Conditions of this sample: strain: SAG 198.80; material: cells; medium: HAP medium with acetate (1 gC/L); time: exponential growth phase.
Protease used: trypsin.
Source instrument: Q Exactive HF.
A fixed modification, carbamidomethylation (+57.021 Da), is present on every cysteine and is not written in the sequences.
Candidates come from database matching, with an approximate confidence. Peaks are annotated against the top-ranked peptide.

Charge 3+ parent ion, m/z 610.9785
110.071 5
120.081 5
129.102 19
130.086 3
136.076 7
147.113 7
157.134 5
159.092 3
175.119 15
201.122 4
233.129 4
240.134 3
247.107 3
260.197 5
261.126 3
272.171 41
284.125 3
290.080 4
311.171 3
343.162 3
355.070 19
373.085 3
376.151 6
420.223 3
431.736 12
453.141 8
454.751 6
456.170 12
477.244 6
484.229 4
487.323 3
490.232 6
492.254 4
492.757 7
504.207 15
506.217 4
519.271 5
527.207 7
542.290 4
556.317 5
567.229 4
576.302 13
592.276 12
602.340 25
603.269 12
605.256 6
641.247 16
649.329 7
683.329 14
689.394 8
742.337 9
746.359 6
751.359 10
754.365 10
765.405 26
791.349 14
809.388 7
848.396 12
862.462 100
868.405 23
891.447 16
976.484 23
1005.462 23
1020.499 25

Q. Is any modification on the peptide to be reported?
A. The answer is no.

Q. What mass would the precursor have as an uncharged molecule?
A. The neutral mass is 1829.914 Da, from (m/z − 1.00728) × 3.

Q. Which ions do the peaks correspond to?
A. {"y1-H2O": 129.102, "y1-NH3": 130.086, "imm Y": 136.076, "y1": 147.113, "y2": 260.197, "internal PYD": 376.151, "y7^2+": 431.736, "internal PDAGD": 456.170, "y4": 487.323, "internal PYDQ": 504.207, "internal YDQV": 506.217, "internal PDAGDA": 527.207, "y5": 602.340, "internal PYDQV": 603.269, "b7": 683.329, "b8": 754.365, "y6": 765.405, "y7": 862.462, "b9": 868.405}

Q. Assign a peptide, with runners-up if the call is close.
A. KVPDAGDANTPYDQVLK [secure]